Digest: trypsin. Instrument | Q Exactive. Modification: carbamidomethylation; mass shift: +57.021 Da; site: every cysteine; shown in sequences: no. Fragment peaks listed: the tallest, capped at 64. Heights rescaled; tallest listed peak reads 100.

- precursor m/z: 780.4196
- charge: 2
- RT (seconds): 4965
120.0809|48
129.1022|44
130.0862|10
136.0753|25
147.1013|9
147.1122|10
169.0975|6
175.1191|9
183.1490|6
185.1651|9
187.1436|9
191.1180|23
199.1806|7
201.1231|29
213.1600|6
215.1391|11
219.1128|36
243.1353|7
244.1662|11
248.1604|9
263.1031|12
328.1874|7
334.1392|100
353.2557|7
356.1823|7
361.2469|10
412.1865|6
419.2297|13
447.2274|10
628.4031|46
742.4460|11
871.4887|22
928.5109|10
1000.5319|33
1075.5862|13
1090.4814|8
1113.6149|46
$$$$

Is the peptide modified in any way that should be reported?
No.

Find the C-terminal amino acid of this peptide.
K = lysine.

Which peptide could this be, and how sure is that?
AFDILEENPGLITK
Est. probability: 0.99

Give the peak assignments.
y1 = 147.1122, y2 = 248.1604, y3 = 361.2469, y6 = 628.4031, y7 = 742.4460, y8 = 871.4887, y9 = 1000.5319, y10 = 1113.6149, b2 = 219.1128, b3 = 334.1392, b4 = 447.2274, y1-H2O = 129.1022, y1-NH3 = 130.0862, a2 = 191.1180, a4 = 419.2297, internal IT-CO = 187.1436, internal IT = 215.1391, internal LE = 243.1353, internal FD = 263.1031, imm(F) = 120.0809

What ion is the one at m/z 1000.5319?
The peak at m/z 1000.5319 is y9: the last 9 residues (EENPGLITK), charge 1+.

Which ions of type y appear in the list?
y1, y2, y3, y6, y7, y8, y9 and y10.

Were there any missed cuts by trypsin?
Missed cleavages: none.